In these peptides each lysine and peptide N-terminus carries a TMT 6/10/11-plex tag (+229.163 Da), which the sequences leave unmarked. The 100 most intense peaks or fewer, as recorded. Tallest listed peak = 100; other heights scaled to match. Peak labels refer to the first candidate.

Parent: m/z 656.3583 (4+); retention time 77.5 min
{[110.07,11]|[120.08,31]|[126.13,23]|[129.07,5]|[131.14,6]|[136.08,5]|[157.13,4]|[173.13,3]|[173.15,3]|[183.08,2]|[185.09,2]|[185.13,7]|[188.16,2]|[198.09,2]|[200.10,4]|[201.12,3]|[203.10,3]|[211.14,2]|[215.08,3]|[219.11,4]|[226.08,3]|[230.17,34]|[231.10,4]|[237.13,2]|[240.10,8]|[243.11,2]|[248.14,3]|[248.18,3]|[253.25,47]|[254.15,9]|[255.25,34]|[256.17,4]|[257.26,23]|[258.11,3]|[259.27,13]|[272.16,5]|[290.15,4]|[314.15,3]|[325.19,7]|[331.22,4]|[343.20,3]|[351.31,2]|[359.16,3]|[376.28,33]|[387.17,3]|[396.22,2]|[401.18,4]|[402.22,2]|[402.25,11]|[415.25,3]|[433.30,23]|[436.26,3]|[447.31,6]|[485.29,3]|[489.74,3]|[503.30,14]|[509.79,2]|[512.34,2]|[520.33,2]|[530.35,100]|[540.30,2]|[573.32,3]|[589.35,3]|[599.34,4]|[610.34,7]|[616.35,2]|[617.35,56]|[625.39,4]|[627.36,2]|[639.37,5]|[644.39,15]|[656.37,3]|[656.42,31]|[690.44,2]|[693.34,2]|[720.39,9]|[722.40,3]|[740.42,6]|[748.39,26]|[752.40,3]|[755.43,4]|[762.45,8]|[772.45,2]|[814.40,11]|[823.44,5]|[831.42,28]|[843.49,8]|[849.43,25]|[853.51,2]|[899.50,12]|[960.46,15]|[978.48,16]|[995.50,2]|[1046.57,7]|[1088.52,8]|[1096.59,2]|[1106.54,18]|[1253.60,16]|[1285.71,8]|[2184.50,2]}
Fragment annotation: {"120.08": "Imm-F", "126.13": "reporter", "131.14": "reporter", "157.13": "int(AL-CO)", "173.13": "int(SI-CO)", "185.13": "int(AL)", "200.10": "int(AQ)", "201.12": "int(SI)", "203.10": "int(TE-CO)", "219.11": "int(FA)", "230.17": "tag ion", "231.10": "int(TE)", "240.10": "int(EQ-H2O)", "243.11": "int(QN)", "254.15": "int(LAS-H2O)", "256.17": "int(AAL)", "258.11": "int(EQ)", "272.16": "int(LAS)", "290.15": "int(FAA)", "314.15": "int(AQN)", "331.22": "b1", "343.20": "int(ALAS)", "359.16": "int(TEQ)", "376.28": "y1", "402.25": "b2", "433.30": "y2", "485.29": "b3-H2O", "503.30": "b3", "512.34": "y3-H2O", "530.35": "y3", "589.35": "a4", "599.34": "b4-H2O", "617.35": "b4", "627.36": "y4-NH3", "644.39": "y4", "720.39": "a5", "748.39": "b5", "755.43": "y5-NH3", "772.45": "y5", "831.42": "b6-H2O", "843.49": "y6", "849.43": "b6", "960.46": "b7-H2O", "978.48": "b7", "1088.52": "b8-H2O", "1106.54": "b8", "1253.60": "b9"}
Rank 1: TATNMTEQFAALASIAQNPGK
Posterior probability: 0.99
Mods: only the fixed ones
Formula: C108[13C]8H190N28[15N]2O36S
Calculated monoisotopic mass: 2621.3889 Da
Intensity explained: 65%
Backbone bonds with an ion: 15 of 20
Observed mass: 2621.404 Da

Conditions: Derived from Lathyrus oleraceus subsp. oleraceus. Protease used: trypsin. Tandem mass spectra were obtained on Q Exactive.